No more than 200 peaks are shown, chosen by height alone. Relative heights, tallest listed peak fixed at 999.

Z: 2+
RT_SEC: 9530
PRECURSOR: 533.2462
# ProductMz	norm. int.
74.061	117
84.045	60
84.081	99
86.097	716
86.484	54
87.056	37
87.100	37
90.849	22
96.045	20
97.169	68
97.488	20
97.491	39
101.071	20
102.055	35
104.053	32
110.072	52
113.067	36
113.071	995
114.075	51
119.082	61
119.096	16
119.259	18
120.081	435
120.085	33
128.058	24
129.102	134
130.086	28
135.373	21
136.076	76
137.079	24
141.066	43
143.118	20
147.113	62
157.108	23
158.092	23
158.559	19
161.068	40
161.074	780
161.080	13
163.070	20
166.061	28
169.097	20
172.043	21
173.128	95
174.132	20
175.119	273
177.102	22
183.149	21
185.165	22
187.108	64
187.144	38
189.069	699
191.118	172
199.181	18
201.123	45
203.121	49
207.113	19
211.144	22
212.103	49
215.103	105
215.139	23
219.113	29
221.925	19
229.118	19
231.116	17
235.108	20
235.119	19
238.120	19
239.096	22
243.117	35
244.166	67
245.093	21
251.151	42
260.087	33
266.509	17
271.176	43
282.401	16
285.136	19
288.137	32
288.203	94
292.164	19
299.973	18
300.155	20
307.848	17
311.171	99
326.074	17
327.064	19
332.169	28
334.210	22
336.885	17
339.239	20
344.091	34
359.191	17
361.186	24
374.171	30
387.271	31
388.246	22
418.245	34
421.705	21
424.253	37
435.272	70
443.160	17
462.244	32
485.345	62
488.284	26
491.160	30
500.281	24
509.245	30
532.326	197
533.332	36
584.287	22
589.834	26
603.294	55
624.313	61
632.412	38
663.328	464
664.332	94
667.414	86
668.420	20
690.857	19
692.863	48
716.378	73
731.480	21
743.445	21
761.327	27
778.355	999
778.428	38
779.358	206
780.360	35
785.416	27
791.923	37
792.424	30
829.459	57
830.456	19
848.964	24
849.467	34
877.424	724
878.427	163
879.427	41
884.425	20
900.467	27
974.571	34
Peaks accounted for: 175.119 y1, 288.203 y2, 435.272 y3, 663.328 y4, 332.169 y4^2+, 778.355 y5, 877.424 y6, 189.069 b2, 288.137 b3, 157.108 y1-H2O, 158.092 y1-NH3, 271.176 y2-NH3, 418.245 y3-NH3, 761.327 y5-NH3, 161.074 a2, 187.108 internal VD-CO, 203.121 internal MV-CO, 215.103 internal VD, 231.116 internal MV, 344.091 internal DC[Nethylmaleimide], 443.160 internal VDC[Nethylmaleimide], 491.160 internal DC[Nethylmaleimide]F, 86.097 Imm-L/I, 104.053 Imm-M, 120.081 Imm-F, 87.100 Imm-L/I isotope, 664.332 y4 isotope, 779.358 y5 isotope, 780.360 y5 2nd isotope, 878.427 y6 isotope, 879.427 y6 2nd isotope
Proposed sequence: GMVDC[Nethylmaleimide]FIR (prob. 99%)
Mods: N-ethylmaleimide on C5
Calculated monoisotopic mass: 1064.4783 Da
Bond coverage: 6 of 7
Protein's organism: Drosophila melanogaster
Precursor neutral mass: 1064.478 Da
Residues the ladder does not order: G1-M2
Probable second peptide in the scan: AFSDGFNEVFPLKK [z=3] - 147.113 y1, 219.113 b2, 485.345 y4, 632.412 y5, 731.480 y6, 974.571 y8

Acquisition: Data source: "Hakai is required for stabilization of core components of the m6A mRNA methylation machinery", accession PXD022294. The sample analysed here came from Drosophila melanogaster. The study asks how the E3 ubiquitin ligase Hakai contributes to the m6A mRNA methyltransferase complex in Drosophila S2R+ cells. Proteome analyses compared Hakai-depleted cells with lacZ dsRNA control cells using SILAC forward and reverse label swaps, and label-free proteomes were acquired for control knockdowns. Recorded for this sample: strain: S2R+; material: cells; genotype: control knockdown (lacZ dsRNA). Protease: trypsin. Which instrument and fragmentation? Q Exactive Plus and HCD.